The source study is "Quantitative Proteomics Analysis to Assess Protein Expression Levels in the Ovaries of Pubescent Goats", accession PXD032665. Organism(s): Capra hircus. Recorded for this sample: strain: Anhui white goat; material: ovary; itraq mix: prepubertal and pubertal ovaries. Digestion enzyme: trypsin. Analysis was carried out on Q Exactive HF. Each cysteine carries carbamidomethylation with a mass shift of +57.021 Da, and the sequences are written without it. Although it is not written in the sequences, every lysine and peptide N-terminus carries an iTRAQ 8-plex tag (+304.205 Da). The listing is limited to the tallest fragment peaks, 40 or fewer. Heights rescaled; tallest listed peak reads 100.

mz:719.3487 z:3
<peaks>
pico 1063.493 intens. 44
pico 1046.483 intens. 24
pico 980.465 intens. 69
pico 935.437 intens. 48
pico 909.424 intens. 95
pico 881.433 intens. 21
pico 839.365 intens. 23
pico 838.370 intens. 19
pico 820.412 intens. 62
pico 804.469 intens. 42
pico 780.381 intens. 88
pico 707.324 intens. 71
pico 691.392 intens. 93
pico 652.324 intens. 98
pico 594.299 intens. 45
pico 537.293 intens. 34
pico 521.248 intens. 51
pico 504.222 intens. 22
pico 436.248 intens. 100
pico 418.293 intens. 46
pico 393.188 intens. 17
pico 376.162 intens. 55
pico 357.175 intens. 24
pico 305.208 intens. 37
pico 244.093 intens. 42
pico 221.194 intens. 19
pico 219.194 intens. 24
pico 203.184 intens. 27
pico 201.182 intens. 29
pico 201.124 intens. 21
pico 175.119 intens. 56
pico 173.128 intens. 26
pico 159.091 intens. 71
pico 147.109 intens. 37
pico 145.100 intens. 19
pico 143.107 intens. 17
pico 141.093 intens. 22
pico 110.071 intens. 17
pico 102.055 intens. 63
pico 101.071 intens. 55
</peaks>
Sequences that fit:
  MTDQEAIQDLWQW[Dioxidation]R (confidence 0.90)
Formula: C87[13C]7H142N25[15N]O30S | Calculated monoisotopic mass: 2155.0311 Da | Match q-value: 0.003 | Source protein: Nucleophosmin (LOC102176453, A0A452EBV7) | Residues the ladder does not order: none
Peak labels:
<peaks>
pico 1063.493 intens. 44 y7
pico 1046.483 intens. 24 y7-NH3
pico 980.465 intens. 69 b6
pico 935.437 intens. 48 y6
pico 909.424 intens. 95 b5
pico 881.433 intens. 21 a5
pico 839.365 intens. 23 unassigned
pico 838.370 intens. 19 unassigned
pico 820.412 intens. 62 y5
pico 804.469 intens. 42 unassigned
pico 780.381 intens. 88 b4
pico 707.324 intens. 71 y4
pico 691.392 intens. 93 unassigned
pico 652.324 intens. 98 b3
pico 594.299 intens. 45 unassigned
pico 537.293 intens. 34 b2
pico 521.248 intens. 51 y3
pico 504.222 intens. 22 y3-NH3
pico 436.248 intens. 100 b1
pico 418.293 intens. 46 unassigned
pico 393.188 intens. 17 y2
pico 376.162 intens. 55 y2-NH3
pico 357.175 intens. 24 internal-IQD
pico 305.208 intens. 37 unassigned
pico 244.093 intens. 42 internal-DQ
pico 221.194 intens. 19 unassigned
pico 219.194 intens. 24 unassigned
pico 203.184 intens. 27 unassigned
pico 201.182 intens. 29 unassigned
pico 201.124 intens. 21 unassigned
pico 175.119 intens. 56 y1
pico 173.128 intens. 26 unassigned
pico 159.091 intens. 71 imm. W
pico 147.109 intens. 37 unassigned
pico 145.100 intens. 19 unassigned
pico 143.107 intens. 17 unassigned
pico 141.093 intens. 22 unassigned
pico 110.071 intens. 17 unassigned
pico 102.055 intens. 63 imm. E
pico 101.071 intens. 55 imm. Q
</peaks>